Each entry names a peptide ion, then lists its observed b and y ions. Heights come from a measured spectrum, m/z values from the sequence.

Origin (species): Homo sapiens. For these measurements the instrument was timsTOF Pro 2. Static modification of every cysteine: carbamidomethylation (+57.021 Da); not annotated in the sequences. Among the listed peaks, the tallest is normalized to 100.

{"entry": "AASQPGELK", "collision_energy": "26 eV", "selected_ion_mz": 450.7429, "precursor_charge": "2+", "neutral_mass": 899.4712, "peak_list": [[230.114,9,"b3"],[260.197,10,"y2"],[358.172,8,"b4"],[389.239,6,"y3"],[446.261,11,"y4"],[543.314,100,"y5"],[641.289,8,"b7"],[671.372,8,"y6"],[754.373,4,"b8"],[758.404,27,"y7"],[829.441,7,"y8"]]}

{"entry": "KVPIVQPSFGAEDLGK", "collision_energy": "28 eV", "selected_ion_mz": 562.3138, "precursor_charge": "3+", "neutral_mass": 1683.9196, "peak_list": [[333.221,39,"b6++"],[381.747,36,"b7++"],[432.245,47,"y4"],[438.307,35,"b4"],[510.753,58,"y10++"],[537.376,41,"b5"],[561.288,34,"y5"],[632.325,14,"y6"],[665.434,100,"b6"],[684.862,78,"b13++"],[689.346,57,"y7"],[729.385,62,"y14++"],[778.920,32,"y15++"],[836.415,57,"y8"],[849.519,28,"b8"],[923.447,82,"y9"],[1020.500,74,"y10"],[1148.558,36,"y11"]]}

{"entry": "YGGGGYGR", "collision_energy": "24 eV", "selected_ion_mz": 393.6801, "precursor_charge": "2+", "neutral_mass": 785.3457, "peak_list": [[221.092,11,"b2"],[232.140,7,"y2"],[278.114,10,"b3"],[335.135,9,"b4"],[392.156,3,"b5"],[395.204,8,"y3"],[452.225,9,"y4"],[509.247,14,"y5"],[566.268,22,"y6"],[623.290,100,"y7"]]}

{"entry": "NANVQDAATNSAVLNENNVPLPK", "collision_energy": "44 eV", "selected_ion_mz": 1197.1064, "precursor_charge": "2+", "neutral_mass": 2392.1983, "peak_list": [[527.257,47,"b5"],[713.321,78,"b7"],[885.406,90,"b9"],[1024.542,34,"y9"],[1157.518,60,"b12"],[1236.695,38,"y11"],[1256.587,100,"b13"]]}